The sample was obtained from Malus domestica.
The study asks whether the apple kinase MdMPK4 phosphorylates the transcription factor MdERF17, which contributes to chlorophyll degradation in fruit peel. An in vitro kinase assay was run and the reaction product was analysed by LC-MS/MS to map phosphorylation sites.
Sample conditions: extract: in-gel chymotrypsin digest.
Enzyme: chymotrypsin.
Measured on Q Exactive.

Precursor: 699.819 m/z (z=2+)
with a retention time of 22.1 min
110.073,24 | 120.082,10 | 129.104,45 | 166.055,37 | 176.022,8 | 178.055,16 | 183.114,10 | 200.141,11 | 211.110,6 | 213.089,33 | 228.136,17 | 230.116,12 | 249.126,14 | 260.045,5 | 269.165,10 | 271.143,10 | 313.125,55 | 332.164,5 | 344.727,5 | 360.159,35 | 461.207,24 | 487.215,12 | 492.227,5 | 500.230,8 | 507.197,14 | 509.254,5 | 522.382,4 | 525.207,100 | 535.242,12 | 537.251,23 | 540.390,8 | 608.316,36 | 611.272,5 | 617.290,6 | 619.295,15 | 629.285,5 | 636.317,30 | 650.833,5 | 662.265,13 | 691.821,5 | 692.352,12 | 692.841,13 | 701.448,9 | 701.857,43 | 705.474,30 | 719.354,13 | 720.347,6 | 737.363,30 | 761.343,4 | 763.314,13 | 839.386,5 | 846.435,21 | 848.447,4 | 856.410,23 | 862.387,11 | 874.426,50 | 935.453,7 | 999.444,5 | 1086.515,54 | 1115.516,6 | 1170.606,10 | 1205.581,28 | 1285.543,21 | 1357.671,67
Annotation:
mz,ion
166.055,y1
313.125,y2
525.207,y4
662.265,y5
763.314,y6
862.387,y7
999.444,y8
500.230,y8++
1285.543,y11
228.136,b2
537.251,b5
636.317,b6
737.363,b7
874.426,b8
1086.515,b10
617.290,b11++
249.126,y2-CH4SO
461.207,y4-CH4SO
507.197,y4-H2O
211.110,b2-NH3
619.295,b6-NH3
719.354,b7-H2O
720.347,b7-NH3
856.410,b8-H2O
535.242,b10-NH3++
200.141,a2
509.254,a5
846.435,a8
213.089,internal PD
360.159,internal PDF
110.073,immonium H
120.082,immonium F
Peptide call: LNGDHVTHPDFM(+15.99) (almost certain, 99%)
Mods: oxidation on M12
Calculated mass: 1397.6034 Da
Protein: Glutathione S-transferase class-mu 26 kDa isozyme (P08515)
Species: Schistosoma japonicum
Termini: one end was not made by the enzyme